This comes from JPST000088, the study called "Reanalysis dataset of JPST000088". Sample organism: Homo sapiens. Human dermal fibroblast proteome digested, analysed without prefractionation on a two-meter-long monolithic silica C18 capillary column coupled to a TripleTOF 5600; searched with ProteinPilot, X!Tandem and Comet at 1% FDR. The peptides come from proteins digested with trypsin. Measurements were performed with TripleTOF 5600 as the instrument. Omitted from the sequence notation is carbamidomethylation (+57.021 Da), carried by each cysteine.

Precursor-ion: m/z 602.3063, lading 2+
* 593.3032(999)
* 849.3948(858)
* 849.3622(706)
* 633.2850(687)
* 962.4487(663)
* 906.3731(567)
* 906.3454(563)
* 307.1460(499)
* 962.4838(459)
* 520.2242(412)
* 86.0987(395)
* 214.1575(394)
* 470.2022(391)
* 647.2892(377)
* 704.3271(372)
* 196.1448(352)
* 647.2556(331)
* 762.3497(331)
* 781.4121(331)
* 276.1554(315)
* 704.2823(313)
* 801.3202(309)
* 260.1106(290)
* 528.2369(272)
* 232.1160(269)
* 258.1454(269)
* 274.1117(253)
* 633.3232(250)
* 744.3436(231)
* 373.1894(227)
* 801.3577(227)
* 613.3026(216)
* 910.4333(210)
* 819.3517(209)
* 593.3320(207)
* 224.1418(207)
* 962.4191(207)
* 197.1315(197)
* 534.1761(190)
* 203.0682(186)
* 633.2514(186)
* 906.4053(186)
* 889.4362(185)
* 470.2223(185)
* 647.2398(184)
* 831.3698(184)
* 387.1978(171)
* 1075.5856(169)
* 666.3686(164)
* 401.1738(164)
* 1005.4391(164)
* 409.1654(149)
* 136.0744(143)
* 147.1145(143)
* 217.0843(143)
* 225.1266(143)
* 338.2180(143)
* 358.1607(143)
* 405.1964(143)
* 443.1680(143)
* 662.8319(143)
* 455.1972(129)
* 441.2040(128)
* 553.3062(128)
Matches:
1. QLLSELDEEK (confidence 0.99)
Elemental formula: C51H86N12O21
Mass error: -4.2 ppm
Backbone bonds with an ion: 7 of 9
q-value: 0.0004
Taxon: Homo sapiens
Observed mass: 1202.598 Da
Annotation: [(593.3032, "p-H2O 2+"), (849.3948, "y7"), (962.4838, "y8"), (520.2242, "y4"), (86.0987, "L/I immonium"), (214.1575, "a2"), (762.3497, "y6"), (781.4121, "b7-H2O"), (276.1554, "y2"), (258.1454, "y2-H2O"), (744.3436, "y6-H2O"), (224.1418, "b2-H2O"), (831.3698, "y7-H2O"), (147.1145, "y1"), (225.1266, "b2-NH3"), (358.1607, "internal-ELD"), (405.1964, "y3"), (553.3062, "b5-H2O")]